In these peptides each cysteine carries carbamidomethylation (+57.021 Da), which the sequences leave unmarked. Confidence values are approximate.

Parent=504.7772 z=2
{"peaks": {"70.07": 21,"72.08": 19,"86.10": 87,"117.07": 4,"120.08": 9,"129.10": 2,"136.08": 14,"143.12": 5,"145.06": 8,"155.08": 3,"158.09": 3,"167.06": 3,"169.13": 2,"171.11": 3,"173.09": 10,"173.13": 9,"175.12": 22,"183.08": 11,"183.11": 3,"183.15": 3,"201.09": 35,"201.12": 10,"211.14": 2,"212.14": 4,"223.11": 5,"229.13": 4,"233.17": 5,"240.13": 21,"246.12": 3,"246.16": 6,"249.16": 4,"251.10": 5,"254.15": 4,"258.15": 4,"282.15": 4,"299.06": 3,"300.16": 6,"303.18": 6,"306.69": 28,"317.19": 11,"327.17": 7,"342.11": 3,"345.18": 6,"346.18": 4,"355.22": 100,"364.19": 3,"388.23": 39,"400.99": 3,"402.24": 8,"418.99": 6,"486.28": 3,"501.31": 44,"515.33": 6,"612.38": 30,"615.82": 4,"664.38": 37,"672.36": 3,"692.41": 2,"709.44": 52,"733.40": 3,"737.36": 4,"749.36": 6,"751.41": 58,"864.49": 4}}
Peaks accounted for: 86.10 [imm(L/I)] | 117.07 [a2] | 136.08 [imm(Y)] | 145.06 [b2] | 158.09 [y1-17] | 173.13 [int SL-28] | 175.12 [y1] | 183.11 [int SL-18] | 201.12 [int SL] | 223.11 [int SY-28] | 229.13 [y2-17] | 240.13 [b3-18] | 246.16 [y2] | 251.10 [int SY] | 258.15 [b3] | 317.19 [y3] | 327.17 [b4-18] | 345.18 [b4] | 346.18 [int LSY-18] | 364.19 [int LSY] | 388.23 [y4] | 501.31 [y5] | 664.38 [y6] | 733.40 [y7-18] | 751.41 [y7] | 864.49 [y8]
Rank 1: GSLSYLAAAR
Chance of being right: 99%
Alternative assignments: n/a
Modified residues: none; Elemental formula: C44H73N13O14; Error: -0.1 ppm; Protein's organism: Frankia alni; Observed mass: 1007.540 Da
Probable second peptide in the scan: EAVPPLVAGR/2 at m/z 504.80, with 201.09 [b2] | 303.18 [y3] | 402.24 [y4] | 515.33 [y5] | 612.38 [y6] | 709.44 [y7]

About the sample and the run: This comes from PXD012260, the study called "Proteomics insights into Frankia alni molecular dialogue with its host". Species sampled: Frankia alni ACN14a. Recorded for this sample: strain: ACN14a. Cleavage enzyme: trypsin. Measurements were performed with Q Exactive as the instrument.